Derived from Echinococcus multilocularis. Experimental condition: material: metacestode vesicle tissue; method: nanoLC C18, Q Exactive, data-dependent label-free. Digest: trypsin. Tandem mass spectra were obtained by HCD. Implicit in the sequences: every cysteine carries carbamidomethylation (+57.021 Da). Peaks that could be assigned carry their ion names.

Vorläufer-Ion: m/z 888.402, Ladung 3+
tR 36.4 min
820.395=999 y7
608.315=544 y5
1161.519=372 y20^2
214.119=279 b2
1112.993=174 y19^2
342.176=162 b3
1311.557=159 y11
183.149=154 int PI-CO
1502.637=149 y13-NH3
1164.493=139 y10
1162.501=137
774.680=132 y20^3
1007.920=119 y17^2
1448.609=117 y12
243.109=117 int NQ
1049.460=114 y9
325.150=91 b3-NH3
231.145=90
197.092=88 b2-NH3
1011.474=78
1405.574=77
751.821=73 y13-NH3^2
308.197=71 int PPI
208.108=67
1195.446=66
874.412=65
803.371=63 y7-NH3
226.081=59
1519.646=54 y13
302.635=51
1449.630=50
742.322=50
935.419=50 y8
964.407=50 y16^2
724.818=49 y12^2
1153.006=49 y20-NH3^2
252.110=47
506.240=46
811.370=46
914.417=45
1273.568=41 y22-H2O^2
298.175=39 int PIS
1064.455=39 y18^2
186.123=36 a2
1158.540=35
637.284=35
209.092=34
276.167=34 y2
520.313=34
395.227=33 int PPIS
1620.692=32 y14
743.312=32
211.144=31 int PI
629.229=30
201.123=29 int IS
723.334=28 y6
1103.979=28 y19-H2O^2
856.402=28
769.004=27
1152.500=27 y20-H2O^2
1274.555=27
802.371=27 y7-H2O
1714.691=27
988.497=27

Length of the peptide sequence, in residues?
Residue count: 23.

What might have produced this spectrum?
VNQPPISCFTAHFDNDPDGFQTR
Confidence: 99%